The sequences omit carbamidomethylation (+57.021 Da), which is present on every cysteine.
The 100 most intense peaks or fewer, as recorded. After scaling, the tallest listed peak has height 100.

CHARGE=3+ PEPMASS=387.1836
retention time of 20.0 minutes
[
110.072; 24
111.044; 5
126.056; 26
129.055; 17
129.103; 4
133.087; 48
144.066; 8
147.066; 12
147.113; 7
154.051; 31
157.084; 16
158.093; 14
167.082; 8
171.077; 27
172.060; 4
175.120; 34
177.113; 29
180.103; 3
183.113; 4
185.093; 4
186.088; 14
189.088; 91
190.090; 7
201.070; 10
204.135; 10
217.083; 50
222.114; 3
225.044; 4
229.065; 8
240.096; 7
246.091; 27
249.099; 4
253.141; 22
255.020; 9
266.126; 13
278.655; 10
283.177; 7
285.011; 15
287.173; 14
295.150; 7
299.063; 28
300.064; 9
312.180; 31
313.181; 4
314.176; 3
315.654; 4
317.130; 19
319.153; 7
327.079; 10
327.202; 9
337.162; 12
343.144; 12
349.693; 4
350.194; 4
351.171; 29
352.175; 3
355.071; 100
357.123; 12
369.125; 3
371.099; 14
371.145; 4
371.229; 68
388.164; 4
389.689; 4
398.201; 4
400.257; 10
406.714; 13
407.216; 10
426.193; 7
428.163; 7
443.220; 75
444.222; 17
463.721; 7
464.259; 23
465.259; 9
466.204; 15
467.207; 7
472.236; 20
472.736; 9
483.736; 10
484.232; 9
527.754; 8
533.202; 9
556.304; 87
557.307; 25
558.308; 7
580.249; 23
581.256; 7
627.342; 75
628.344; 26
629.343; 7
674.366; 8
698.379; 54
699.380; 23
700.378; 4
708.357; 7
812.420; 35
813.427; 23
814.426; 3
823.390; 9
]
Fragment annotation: 110.072 H immonium | 158.093 y_1-NH3 | 175.120 y_1 | 186.088 int. NA | 189.088 a_2 | 190.090 a_2 isotope | 217.083 b_2 | 222.114 y_3^2+ | 246.091 int. MN | 278.655 y_4^2+ | 295.150 y_2-NH3 | 312.180 y_2 | 313.181 y_2 isotope | 314.176 y_5^2+ | 317.130 int. MNA | 349.693 y_6^2+ | 388.164 int. MNAA | 398.201 y_7-NH3^2+ | 406.714 y_7^2+ | 407.216 y_7^2+ isotope | 426.193 y_3-NH3 | 443.220 y_3 | 444.222 y_3 isotope | 463.721 y_8-NH3^2+ | 472.236 y_8^2+ | 472.736 y_8^2+ isotope | 527.754 y_9-H2O^2+ | 533.202 b_5 | 556.304 y_4 | 557.307 y_4 isotope | 558.308 y_4 2nd isotope | 627.342 y_5 | 628.344 y_5 isotope | 629.343 y_5 2nd isotope | 698.379 y_6 | 699.380 y_6 isotope | 700.378 y_6 2nd isotope | 812.420 y_7 | 813.427 y_7 isotope | 814.426 y_7 2nd isotope
Peptide call: SEMNAALMHR (0.99)
Molecular formula: C46H78N16O15S2; Precursor error: +1.4 ppm; Matched intensity: 51%; Bonds covered: 8 of 9; Order taken from the database: S1-E2

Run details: Sample organism: Homo sapiens. The technique used to fragment the peptides was HCD.